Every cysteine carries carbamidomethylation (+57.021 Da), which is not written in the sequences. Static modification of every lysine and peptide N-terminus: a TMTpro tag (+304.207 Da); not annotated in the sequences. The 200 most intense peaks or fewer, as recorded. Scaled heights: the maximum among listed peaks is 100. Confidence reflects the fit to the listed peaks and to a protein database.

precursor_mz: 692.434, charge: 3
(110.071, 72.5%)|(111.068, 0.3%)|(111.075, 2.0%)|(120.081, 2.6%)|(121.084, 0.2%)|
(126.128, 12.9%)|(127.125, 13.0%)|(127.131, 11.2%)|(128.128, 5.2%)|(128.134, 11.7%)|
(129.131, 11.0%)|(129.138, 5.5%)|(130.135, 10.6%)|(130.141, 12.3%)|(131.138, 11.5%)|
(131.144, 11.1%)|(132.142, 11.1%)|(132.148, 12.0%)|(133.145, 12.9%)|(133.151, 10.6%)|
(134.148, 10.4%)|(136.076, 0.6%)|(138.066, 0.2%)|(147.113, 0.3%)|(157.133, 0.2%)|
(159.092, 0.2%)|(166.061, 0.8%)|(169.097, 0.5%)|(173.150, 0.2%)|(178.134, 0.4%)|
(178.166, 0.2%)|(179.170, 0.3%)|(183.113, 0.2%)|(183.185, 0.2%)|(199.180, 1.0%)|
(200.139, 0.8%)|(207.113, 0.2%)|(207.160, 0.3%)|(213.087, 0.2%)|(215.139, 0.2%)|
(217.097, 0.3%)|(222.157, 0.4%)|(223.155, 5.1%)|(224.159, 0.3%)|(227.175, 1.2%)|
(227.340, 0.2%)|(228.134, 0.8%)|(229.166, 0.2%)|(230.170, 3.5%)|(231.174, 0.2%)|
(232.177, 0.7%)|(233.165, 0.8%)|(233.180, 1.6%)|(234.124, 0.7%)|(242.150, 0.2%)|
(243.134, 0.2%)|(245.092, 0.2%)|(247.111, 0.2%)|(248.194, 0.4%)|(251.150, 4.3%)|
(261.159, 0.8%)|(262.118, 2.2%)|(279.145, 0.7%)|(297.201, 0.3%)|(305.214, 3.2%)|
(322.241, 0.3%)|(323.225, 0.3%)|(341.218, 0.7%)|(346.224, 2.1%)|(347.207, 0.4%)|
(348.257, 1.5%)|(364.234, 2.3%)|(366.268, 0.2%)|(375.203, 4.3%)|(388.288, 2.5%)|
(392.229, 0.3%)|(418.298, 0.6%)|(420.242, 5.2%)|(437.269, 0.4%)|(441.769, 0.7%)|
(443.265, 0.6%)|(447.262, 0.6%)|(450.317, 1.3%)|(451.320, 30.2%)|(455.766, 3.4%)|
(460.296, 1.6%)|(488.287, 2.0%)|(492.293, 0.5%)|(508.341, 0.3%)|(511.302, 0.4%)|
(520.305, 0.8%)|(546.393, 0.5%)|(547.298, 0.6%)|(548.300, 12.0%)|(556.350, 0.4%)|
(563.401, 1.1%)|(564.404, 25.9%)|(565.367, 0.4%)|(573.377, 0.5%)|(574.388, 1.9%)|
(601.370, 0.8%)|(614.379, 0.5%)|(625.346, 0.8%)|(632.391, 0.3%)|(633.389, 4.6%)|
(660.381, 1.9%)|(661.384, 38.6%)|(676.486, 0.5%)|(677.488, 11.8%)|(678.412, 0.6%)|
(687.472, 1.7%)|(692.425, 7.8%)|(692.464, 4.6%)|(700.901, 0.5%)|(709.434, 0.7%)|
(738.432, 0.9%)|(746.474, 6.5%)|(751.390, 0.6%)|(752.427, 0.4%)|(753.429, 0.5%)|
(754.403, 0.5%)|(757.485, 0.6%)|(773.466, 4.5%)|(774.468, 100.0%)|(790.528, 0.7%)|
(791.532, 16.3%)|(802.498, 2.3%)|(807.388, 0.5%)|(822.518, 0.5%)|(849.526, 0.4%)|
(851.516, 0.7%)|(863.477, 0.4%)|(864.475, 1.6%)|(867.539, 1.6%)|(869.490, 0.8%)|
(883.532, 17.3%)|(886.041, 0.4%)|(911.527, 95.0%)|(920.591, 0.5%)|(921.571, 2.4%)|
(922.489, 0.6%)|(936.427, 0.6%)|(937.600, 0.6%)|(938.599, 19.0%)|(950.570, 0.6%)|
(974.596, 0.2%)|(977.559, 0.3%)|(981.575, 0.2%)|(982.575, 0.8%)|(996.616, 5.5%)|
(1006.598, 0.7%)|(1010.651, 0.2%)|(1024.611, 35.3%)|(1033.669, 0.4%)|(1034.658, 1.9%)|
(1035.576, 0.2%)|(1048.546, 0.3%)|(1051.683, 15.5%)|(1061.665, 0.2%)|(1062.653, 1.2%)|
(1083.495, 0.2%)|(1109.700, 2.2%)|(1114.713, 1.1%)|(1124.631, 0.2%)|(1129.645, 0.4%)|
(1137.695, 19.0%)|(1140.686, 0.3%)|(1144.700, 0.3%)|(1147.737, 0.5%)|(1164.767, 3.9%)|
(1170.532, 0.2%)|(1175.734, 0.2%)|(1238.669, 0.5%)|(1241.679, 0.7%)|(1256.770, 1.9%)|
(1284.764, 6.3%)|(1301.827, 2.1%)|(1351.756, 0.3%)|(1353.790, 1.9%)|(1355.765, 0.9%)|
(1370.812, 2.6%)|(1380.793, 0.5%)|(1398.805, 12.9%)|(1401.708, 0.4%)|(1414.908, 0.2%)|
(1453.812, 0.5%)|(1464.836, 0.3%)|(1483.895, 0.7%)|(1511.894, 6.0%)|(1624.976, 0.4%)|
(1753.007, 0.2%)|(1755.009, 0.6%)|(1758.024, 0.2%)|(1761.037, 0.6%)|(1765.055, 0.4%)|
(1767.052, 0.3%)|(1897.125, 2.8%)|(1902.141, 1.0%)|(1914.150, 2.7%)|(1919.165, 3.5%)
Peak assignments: {"774.468": "b4", "911.527": "b5", "110.071": "imm H", "661.384": "b3", "1024.611": "b6", "451.320": "y1", "564.404": "y2", "938.599": "y5", "1137.695": "b7", "883.532": "a5", "791.532": "y4", "1051.683": "y6", "127.125": "tag reporter", "133.145": "tag reporter", "1398.805": "b9", "126.128": "tag reporter", "130.141": "tag reporter", "132.148": "tag reporter", "548.300": "b2", "677.488": "y3", "128.134": "tag reporter", "131.138": "tag reporter", "127.131": "tag reporter", "132.142": "tag reporter", "131.144": "tag reporter", "129.131": "tag reporter", "133.151": "tag reporter", "130.135": "tag reporter", "134.148": "tag reporter", "746.474": "a4", "1284.764": "b8", "1511.894": "b10", "996.616": "a6", "129.138": "tag reporter", "128.128": "tag reporter", "420.242": "b1", "223.155": "int(LH-CO)", "633.389": "a3", "375.203": "int(LFN)", "251.150": "int(LH)", "1164.767": "y7", "305.214": "cleaved tag", "120.081": "imm F", "1370.812": "a9", "921.571": "y5-NH3", "364.234": "int(LLH)", "262.118": "int(FN)", "1109.700": "a7", "1301.827": "y8", "111.075": "imm H+i", "488.287": "int(ILFN)", "1034.658": "y6-NH3", "1256.770": "a8", "227.175": "int(LL)", "199.180": "int(LL-CO)", "200.139": "int(NL-CO)", "228.134": "int(NL)", "261.159": "int(LF)", "233.165": "int(LF-CO)", "520.305": "a2", "341.218": "int(NLI)", "234.124": "int(FN-CO)", "1006.598": "b6-H2O", "1483.895": "a10", "447.262": "b5-H2O^2", "1147.737": "y7-NH3", "1380.793": "b9-H2O", "546.393": "y2-H2O", "492.293": "int(QLLH)", "1624.976": "b11", "511.302": "int(HILF)", "224.159": "int(LH-CO)+i", "121.084": "imm F+i", "242.150": "int(QL)", "1414.908": "y9"}
Peptide call: DQLLHILFNLIK [99%]
PTMs: only the fixed ones
Molecular formula: C86[13C]14H165N19[15N]4O23
Theoretical neutral mass: 2074.2800 Da
Cleavages seen: 11 of 11
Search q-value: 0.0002
Probable second peptide in the scan: LFIGGLSFETTDDSLR/3 at m/z 692.37, with b2 565.367, y7 807.388, y8 936.427, y9 1083.495, y10 1170.532

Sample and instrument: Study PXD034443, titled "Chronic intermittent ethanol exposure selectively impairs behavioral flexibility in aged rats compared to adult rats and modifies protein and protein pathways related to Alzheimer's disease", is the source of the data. The sample was obtained from Rattus norvegicus. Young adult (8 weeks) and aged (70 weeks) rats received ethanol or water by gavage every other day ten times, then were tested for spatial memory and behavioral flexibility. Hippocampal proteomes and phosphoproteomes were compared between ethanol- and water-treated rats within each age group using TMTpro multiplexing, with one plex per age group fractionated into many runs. Sample conditions: material: hippocampus; time: young adult (8 weeks old at start); tmt mix: ethanol gavage and water gavage rats; fraction: 11. The proteins were cleaved with trypsin. The mass spectrometer was Q Exactive HF.